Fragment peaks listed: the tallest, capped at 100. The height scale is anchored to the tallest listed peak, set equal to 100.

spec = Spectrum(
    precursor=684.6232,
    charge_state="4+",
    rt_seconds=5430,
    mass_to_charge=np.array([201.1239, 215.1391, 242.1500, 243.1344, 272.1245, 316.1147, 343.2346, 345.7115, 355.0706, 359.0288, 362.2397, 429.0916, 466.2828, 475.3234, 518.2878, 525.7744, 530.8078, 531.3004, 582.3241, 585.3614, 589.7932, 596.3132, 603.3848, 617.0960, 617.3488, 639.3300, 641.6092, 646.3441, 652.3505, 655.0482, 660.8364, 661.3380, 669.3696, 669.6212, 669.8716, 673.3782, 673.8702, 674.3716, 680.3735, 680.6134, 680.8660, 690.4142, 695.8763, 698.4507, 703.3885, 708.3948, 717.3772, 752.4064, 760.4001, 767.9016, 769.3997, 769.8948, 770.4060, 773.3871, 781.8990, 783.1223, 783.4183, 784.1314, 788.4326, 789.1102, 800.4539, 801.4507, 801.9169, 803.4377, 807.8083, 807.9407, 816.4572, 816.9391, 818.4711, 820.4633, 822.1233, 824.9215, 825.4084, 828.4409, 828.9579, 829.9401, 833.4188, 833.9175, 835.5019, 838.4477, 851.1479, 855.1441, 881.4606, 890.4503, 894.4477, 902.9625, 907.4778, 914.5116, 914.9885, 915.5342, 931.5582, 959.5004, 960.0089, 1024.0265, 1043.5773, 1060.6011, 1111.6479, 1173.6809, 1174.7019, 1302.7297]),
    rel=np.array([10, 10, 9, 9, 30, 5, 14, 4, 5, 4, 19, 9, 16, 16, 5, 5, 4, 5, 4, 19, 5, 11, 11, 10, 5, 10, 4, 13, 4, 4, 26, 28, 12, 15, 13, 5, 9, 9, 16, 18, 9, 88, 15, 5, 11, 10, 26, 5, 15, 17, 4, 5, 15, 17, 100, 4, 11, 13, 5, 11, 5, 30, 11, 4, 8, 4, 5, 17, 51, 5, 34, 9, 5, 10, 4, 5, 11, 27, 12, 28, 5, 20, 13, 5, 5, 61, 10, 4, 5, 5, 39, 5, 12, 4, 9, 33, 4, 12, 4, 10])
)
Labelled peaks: 362.2397: y3, 475.3234: y4, 603.3848: y5, 690.4142: y6, 345.7115: y6(2+), 818.4711: y7, 931.5582: y8, 466.2828: y8(2+), 1060.6011: y9, 530.8078: y9(2+), 1173.6809: y10, 1302.7297: y11, 788.4326: y20(3+), 822.1233: y21(3+), 855.1441: y22(3+), 641.6092: y22(4+), 272.1245: b2, 770.4060: b6, 907.4778: b7, 596.3132: b10(2+), 660.8364: b11(2+), 717.3772: b12(2+), 781.8990: b13(2+), 838.4477: b14(2+), 902.9625: b15(2+), 959.5004: b16(2+), 800.4539: y7-18, 801.4507: y7-17, 1043.5773: y9-17, 828.4409: y14-17(2+), 752.4064: b6-18, 890.4503: b7-17, 773.3871: b13-17(2+), 894.4477: b15-17(2+), 680.3735: parent-17(4+), 201.1239: int(VT), 215.1391: int(EL-28), 242.1500: int(QL), 243.1344: int(EL), 661.3380: b11(2+) isotope
Top candidate: [Carbamyl]-EVTQLRHGVQELEIELQSQLSKK [confident]
Calculated mass: 2734.4614 Da | Precursor error: +0.9 ppm | Source protein: Keratin, type I cytoskeletal 9 (KRT9, P35527) | Species: Homo sapiens | Observed mass: 2734.464 Da

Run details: The origin of the sample is Homo sapiens. Sample details: strain: U2OS; treatment: hydroxyurea; time: 24 h; extract: His10-SUMO-2 conjugate purification (denaturing). The protease here was trypsin. Ion dissociation was performed by HCD.